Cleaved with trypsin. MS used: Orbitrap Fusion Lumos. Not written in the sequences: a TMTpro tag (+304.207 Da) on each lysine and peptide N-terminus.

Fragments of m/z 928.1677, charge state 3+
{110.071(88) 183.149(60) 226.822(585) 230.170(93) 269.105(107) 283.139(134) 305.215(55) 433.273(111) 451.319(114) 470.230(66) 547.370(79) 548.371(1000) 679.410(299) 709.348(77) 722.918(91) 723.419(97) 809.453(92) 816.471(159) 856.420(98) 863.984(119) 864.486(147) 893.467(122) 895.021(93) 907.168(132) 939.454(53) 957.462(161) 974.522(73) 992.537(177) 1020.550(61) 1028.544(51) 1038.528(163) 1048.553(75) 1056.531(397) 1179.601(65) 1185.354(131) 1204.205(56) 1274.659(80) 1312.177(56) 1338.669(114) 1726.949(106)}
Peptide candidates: {"QM(ox)EFTVPGGAPITGFLHMPK": "99%"}
Mods: oxidation on M2; Chemical formula: C115[13C]14H202N26[15N]4O33S2; Mass error: -1.1 ppm; Backbone bonds with an ion: 10 of 19; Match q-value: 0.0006; Observed mass: 2781.481 Da; Order taken from the database: M2-E3, P7-A10, P11-L16
Fragment annotation:
548.371 → y2
1056.531 → b6
679.410 → y3
992.537 → b6-CH4SO
1038.528 → b6-H2O
957.462 → b5
816.471 → y4
864.486 → y14++ M+1
283.139 → int. PGGA
893.467 → b5-CH4SO
863.984 → y14++
451.319 → y1
1338.669 → b10
433.273 → b1
269.105 → int. HM
1726.949 → y14
856.420 → b4
723.419 → y10++ M+1
722.918 → y10++
110.071 → immonium H
709.348 → b3
305.215 → whole tag
939.454 → b5-H2O
1028.544 → a6